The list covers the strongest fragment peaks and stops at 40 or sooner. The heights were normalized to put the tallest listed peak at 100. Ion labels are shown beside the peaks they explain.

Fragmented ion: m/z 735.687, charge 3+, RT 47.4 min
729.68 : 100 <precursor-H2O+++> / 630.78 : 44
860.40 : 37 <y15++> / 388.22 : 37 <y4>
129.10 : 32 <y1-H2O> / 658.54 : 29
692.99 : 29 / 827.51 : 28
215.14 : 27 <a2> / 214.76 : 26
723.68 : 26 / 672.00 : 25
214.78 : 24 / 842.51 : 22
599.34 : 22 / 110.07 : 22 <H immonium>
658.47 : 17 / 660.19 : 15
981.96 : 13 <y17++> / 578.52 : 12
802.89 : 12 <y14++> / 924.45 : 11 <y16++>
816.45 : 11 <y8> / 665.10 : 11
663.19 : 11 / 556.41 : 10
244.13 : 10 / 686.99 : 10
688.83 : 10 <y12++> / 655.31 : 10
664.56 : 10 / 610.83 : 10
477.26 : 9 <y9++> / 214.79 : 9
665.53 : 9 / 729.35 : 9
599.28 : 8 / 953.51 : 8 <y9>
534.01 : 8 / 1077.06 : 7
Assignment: ELDKDLDEYMHGDKKPGSK
Probability correct: 0.90
Modifications: none
Theoretical neutral mass: 2204.0419 Da
Share of listed intensity explained: 42%
Bond coverage: 8 of 18
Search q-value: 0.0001
Measured neutral mass: 2204.039 Da
Order taken from the database: E1-L2, L6-D7, E8-M10, G12-K15, P16-K19

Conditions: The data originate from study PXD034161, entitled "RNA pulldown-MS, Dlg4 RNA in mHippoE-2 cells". Material from Mus musculus was analysed. The study seeks RNA-binding proteins that prefer m6A-modified RNA, using a biotinylated RNA bait from a known m6A site in the Dlg4 (PSD-95) mRNA 3'-UTR. Lysates of a mouse hippocampal cell line were pulled down with m6A-RNA, unmodified A-RNA or no RNA, and the eluates were compared by proteomics. Cleavage enzyme: trypsin. For these measurements the instrument was Q Exactive HF.